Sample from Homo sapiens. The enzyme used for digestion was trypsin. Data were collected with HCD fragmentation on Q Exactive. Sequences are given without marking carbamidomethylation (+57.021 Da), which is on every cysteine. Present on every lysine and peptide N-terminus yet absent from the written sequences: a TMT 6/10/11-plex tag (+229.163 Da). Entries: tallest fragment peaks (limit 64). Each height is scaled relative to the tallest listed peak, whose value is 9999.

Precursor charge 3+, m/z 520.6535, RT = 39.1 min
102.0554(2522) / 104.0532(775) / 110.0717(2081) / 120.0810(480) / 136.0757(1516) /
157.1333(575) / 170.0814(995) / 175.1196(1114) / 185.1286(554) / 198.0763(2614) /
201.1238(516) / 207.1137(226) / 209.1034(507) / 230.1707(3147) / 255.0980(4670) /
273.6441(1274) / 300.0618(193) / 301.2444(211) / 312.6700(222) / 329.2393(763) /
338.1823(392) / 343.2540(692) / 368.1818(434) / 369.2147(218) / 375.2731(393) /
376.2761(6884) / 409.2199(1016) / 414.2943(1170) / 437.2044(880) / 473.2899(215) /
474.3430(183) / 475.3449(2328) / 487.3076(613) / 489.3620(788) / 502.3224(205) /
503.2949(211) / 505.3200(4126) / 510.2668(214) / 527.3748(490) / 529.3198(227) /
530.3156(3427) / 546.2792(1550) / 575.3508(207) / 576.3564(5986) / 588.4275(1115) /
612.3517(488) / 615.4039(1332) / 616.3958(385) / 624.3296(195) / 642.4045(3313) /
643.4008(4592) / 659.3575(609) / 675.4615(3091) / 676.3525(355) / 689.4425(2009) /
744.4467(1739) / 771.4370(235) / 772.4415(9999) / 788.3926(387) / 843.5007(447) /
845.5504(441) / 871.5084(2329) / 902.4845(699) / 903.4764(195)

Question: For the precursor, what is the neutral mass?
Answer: That works out to 1558.939 Da: (m/z − 1.00728) × 3.

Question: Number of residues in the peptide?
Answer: A total of 11 residues.

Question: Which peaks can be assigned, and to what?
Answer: {"y_1": 376.2761, "y_2": 505.3200, "y_3": 576.3564, "y_4": 689.4425, "b_1": 329.2393, "b_3": 473.2899, "b_4": 530.3156, "b_5": 643.4008, "b_6": 772.4415, "b_7": 871.5084, "y_2-H2O": 487.3076, "a_1": 301.2444, "a_4": 502.3224, "a_5": 615.4039, "a_6": 744.4467, "internal LA-CO": 157.1333, "internal LA": 185.1286, "E immonium": 102.0554, "intact tag": 230.1707}

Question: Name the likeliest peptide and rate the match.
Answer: VSGGLEVLAEK
Confidence in the match: 99%

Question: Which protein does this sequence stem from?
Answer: Acidic leucine-rich nuclear phosphoprotein 32 family member A (ANP32A, P39687), residues 76 to 86; the same sequence is also encoded elsewhere (other genes: 1).

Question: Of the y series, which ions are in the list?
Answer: y1, y2, y3 and y4.